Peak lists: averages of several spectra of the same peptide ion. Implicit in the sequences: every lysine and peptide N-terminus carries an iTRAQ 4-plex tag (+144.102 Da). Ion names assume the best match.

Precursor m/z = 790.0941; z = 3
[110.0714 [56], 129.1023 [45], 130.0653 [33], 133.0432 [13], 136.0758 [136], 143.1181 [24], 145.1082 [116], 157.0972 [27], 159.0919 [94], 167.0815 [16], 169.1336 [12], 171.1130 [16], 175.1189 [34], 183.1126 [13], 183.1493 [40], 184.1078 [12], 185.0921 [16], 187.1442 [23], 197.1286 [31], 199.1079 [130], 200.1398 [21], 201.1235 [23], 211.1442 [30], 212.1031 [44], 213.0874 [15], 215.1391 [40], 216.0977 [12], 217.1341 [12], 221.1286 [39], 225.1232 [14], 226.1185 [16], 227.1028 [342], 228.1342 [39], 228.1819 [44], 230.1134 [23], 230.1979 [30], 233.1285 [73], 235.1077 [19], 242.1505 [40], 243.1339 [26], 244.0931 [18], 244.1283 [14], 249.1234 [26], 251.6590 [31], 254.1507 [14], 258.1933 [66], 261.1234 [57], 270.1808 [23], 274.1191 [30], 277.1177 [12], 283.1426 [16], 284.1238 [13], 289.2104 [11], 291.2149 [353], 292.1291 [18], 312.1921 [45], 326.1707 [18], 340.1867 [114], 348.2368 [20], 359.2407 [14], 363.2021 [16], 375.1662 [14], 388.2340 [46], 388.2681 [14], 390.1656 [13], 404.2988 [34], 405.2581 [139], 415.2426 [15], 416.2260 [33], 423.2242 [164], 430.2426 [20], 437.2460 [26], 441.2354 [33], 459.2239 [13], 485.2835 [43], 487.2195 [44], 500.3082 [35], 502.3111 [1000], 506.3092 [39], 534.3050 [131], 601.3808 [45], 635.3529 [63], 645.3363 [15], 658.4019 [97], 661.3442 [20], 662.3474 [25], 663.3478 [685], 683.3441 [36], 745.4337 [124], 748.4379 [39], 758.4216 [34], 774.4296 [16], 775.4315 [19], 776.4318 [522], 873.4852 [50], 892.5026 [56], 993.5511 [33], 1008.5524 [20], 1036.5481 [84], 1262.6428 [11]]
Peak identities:
502.3111 → y3
663.3478 → b4
776.4318 → b5
291.2149 → y1
227.1028 → PE internal
405.2581 → y2
136.0758 → imm Y
534.3050 → b3
199.1079 → PE-CO internal
745.4337 → y6
145.1082 → intact tag
340.1867 → EIP internal
658.4019 → y5
1036.5481 → b7
233.1285 → PY-CO internal
258.1933 → b1
635.3529 → a4
261.1234 → PY internal
892.5026 → y7
873.4852 → b6
388.2340 → y2-NH3
601.3808 → y4
129.1023 → GV-CO internal
212.1031 → PN internal
487.2195 → PYPE internal
485.2835 → y3-NH3
215.1391 → LT internal
183.1493 → IP-CO internal
748.4379 → a5
221.1286 → TF-CO internal
506.3092 → a3
758.4216 → b5-H2O
993.5511 → y8
441.2354 → PELT internal
251.6590 → y3^2+
197.1286 → VP internal
230.1979 → a1
211.1442 → IP internal
274.1191 → FSG-H2O internal
157.0972 → GV internal
243.1339 → EI internal
249.1234 → TF internal
187.1442 → LT-CO internal
661.3442 → y16^3+
1008.5524 → a7
235.1077 → FS internal
292.1291 → FSG internal
226.1185 → SGV-H2O internal
645.3363 → b4-H2O
359.2407 → a2
244.1283 → SGV internal
254.1507 → GVP internal
225.1232 → EI-H2O internal
390.1656 → YPE internal
169.1336 → VP-CO internal
184.1078 → PN-CO internal
277.1177 → EF internal
1262.6428 → b9
ID: IEFEIPYPELTFSGVPNK (firm)
Monoisotopic mass: 2367.2606 Da

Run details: Species of origin: Plasmodium falciparum. Ions fragmented via HCD.